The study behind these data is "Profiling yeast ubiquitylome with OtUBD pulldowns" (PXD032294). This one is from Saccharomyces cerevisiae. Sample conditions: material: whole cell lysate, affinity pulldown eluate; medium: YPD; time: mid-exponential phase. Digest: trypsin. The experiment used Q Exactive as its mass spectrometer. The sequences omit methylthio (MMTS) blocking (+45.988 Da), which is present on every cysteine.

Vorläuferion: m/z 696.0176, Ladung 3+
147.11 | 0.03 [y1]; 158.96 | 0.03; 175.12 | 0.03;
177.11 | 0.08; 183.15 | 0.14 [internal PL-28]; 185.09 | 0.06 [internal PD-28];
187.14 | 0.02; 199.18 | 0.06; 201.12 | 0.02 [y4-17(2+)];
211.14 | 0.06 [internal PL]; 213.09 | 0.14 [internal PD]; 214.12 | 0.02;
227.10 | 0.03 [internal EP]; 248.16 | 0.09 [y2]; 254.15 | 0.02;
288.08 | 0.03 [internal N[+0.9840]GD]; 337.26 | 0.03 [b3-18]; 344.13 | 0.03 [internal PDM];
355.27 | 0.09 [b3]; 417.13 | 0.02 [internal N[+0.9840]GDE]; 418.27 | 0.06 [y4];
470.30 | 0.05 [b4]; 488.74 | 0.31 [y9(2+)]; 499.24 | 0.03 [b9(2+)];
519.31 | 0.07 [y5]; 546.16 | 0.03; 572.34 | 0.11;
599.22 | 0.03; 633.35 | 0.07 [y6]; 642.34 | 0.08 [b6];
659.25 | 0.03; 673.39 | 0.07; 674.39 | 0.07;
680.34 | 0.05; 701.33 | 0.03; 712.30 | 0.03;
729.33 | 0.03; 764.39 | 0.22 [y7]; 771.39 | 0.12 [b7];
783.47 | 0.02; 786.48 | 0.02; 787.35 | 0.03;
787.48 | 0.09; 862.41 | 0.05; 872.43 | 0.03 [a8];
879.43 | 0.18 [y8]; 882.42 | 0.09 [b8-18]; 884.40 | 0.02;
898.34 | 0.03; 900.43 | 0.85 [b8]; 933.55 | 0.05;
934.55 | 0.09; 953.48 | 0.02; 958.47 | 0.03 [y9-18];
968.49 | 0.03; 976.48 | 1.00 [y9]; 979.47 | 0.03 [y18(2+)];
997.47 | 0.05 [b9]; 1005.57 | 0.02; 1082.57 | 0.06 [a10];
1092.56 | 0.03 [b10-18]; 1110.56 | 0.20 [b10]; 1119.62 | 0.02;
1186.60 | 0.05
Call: KLLN[+0.9840]GDEEPLPDMNTGITK
ID confidence: confident, 99%
Competing matches: none
Mods: deamidation on N4
Elemental formula: C89H148N22O33S
Share of listed intensity explained: 77%
Cleavages seen: 15 of 18
Source protein: Tricalbin-2 (TCB2, P48231)
Neutral mass: 2085.031 Da